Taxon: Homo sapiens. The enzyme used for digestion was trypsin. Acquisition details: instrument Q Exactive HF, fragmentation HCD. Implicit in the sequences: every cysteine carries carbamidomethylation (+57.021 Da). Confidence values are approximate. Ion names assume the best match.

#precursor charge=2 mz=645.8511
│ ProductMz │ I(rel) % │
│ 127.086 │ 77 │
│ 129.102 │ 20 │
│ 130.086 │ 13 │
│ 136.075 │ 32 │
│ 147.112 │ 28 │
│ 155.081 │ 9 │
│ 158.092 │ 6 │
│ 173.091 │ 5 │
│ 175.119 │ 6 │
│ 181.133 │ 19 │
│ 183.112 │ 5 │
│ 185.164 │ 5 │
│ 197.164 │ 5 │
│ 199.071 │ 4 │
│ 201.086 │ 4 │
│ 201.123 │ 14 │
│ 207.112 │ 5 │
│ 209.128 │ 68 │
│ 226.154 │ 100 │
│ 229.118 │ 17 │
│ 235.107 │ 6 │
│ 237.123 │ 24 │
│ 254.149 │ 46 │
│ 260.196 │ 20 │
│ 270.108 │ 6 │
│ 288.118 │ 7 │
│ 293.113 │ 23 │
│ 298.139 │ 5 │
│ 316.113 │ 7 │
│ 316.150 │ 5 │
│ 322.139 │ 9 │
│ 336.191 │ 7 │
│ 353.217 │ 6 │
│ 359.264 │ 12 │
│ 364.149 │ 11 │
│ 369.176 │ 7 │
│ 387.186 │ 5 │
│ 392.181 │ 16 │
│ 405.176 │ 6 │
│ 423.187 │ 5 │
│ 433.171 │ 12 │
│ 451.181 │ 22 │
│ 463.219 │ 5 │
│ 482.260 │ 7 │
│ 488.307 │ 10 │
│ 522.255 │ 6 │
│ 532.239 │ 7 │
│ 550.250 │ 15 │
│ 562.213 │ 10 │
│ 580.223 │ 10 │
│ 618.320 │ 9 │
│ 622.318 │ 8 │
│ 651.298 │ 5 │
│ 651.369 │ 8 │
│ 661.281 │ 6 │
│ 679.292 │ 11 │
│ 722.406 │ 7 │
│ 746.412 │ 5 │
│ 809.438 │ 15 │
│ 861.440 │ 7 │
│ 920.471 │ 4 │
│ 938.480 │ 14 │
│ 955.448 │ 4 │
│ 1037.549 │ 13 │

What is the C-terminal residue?
K = lysine.

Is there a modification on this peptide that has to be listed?
Yes, the peptide bears an acetaldehyde adduct on the N-terminus.

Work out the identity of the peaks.
147.112 is y1 +K; 260.196 is y2 +I; 359.264 is y3 +V; 488.307 is y4 +E; 651.369 is y5 +Y; 722.406 is y6 +A; 809.438 is y7 +S; 938.480 is y8 +E; 1037.549 is y9 +V; 155.081 is b1 +[+26.0157]-Q; 254.149 is b2 +V; 353.217 is b3 +V; 482.260 is b4 +E; 129.102 is y1-H2O; 130.086 is y1-NH3; 920.471 is y8-H2O; 237.123 is b2-NH3; 336.191 is b3-NH3; 622.318 is b6-H2O; 127.086 is a1; 226.154 is a2; 201.123 is int. VE-CO; 207.112 is int. AY-CO; 229.118 is int. VE; 235.107 is int. AY; 270.108 is int. ESA-H2O; 288.118 is int. ESA; 293.113 is int. YE; 298.139 is int. VES-H2O; 316.150 is int. VES; 322.139 is int. SAY; 364.149 is int. AYE; 387.186 is int. VESA; 392.181 is int. YEV; 451.181 is int. ESAY; 463.219 is int. AYEV; 136.075 is imm Y

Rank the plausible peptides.
[+26.0157]-QVVESAYEVIK (highly likely, 90%)

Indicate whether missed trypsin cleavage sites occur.
No.